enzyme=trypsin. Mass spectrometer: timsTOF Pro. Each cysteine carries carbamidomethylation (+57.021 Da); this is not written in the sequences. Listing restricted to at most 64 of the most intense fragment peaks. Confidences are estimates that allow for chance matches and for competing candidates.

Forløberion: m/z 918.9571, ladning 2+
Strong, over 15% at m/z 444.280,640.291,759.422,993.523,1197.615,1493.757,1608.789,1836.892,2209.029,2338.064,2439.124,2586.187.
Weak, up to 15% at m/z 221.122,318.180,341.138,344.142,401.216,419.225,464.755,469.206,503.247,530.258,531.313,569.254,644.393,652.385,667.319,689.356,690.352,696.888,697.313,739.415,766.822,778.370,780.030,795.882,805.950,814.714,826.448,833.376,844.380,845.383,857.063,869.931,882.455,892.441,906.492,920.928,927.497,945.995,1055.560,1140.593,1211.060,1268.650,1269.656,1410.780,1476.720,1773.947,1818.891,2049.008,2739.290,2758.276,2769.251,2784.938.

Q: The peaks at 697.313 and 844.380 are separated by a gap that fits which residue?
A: Gap 147.067: phenylalanine (F), residue mass 147.068.

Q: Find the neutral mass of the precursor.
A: The expression (m/z − 1.00728) × 2 evaluates to 1835.900 Da.

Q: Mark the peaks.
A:
ion	m/z
b3	344.142
y4	444.280
y5	531.313
b5	569.254
b6	640.291
y6	644.393
b7	697.313
y7	759.422
y15-H2O++	795.882
b8	844.380
y8	906.492
y9	993.523
y10	1140.593
y11	1197.615
y12	1268.650
y12 M+1	1269.656
y14-NH3	1476.720
y14	1493.757
y15	1608.789
precursor	1836.892

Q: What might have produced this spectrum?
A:
1. VEDPQAGFSFDLSPLSK, very strong, 99%
Probably co-isolated: AVFTECCDYSLELLQTSSGHVLAR (3+, m/z 919.44): b3 318.180, b4 419.225, y6 652.385, y7 739.415, y8 826.448, y9 927.497, y10 1055.560, y16 1773.947, y18 2049.008, y19 2209.029, y20 2338.064, y21 2439.124, y22 2586.187